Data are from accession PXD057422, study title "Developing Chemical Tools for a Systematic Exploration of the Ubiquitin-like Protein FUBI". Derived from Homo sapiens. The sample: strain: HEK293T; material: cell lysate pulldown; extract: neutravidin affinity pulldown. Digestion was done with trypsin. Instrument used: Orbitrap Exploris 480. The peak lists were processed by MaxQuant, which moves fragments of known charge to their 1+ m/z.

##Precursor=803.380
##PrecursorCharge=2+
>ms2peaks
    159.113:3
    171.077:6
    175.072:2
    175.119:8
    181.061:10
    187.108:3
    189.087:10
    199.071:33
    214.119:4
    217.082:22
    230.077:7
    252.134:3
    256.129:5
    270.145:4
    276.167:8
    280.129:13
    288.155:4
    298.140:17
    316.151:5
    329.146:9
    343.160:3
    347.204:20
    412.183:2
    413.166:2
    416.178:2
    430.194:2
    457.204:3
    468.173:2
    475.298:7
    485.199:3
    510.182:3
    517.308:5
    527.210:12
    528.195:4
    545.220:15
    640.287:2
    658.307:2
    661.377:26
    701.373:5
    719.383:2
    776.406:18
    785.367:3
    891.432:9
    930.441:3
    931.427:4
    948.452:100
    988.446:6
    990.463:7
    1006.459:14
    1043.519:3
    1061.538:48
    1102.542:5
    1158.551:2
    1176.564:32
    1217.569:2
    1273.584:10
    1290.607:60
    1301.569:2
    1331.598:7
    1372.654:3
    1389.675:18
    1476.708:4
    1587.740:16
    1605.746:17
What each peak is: 159.113 internal-SV-CO, 175.119 y1, 187.108 internal-SV, 189.087 a2, 199.071 b2-H2O, 214.119 internal-VN, 217.082 b2, 230.077 internal-ND, 276.167 y2, 288.155 a3, 298.140 b3-H2O, 316.151 b3, 329.146 internal-VND, 343.160 internal-NDI, 347.204 y3, 412.183 b4-H2O, 413.166 b4-NH3, 416.178 internal-SVND, 430.194 b4, 475.298 y4, 527.210 b5-H2O, 528.195 b5-NH3, 545.220 b5, 658.307 b6, 661.377 y5, 776.406 y6, 891.432 y7, 930.441 y8-H2O, 931.427 y8-NH3, 948.452 y8, 1043.519 y9-H2O, 1061.538 y9, 1158.551 y10-H2O, 1176.564 y10, 1273.584 y11-NH3, 1290.607 y11, 1372.654 y12-NH3, 1389.675 y12, 1476.708 y13, 1605.746 precursor
Match: (ac)-SSVNDIGDDWKATR (0.60)